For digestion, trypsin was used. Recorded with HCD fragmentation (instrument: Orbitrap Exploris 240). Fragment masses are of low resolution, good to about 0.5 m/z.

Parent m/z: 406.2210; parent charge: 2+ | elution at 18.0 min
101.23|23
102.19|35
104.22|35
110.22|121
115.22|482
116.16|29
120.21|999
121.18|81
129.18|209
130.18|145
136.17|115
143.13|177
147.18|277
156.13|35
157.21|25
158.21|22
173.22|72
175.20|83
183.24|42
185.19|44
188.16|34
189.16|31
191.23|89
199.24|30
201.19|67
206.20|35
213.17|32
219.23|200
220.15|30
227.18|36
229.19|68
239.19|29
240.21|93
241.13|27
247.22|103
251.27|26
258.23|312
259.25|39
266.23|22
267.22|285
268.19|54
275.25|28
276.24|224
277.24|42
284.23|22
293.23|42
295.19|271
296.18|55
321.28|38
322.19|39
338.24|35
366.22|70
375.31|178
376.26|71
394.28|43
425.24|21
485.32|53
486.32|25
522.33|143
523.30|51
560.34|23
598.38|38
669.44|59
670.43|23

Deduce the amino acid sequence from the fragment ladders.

The precursor has m/z 406.2210 and charge 2+, which gives a neutral mass of 810.427 Da.

Series: y; read from: C-terminus; start: water plus a proton (19.018):
y1 147.18: +128.16 = K/Q
y2 276.24: +129.06 = E
y3 375.31: +99.07 = V
y4 522.33: +147.02 = F
y5 669.44: +147.11 = F
Final y -> MH+: 141.99 = a gap consistent with A + A

Reading, N- to C-terminus: <141.99>FFVE(K/Q) (unresolved stretches are given as masses).

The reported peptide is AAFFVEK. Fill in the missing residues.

The gap of 141.99 is AA, calculated 142.074.
Whole peptide: calculated 810.428 Da, measured 810.427.

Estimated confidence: 0.99
Ions assigned:
m/z 120.21: imm(F)
m/z 115.22: a2
m/z 258.23: y2-H2O
m/z 147.18: y1
m/z 276.24: y2
m/z 129.18: y1-H2O
m/z 375.31: y3
m/z 143.13: b2
m/z 522.33: y4
m/z 669.44: y5
m/z 523.30: y4 13C
m/z 670.43: y5 13C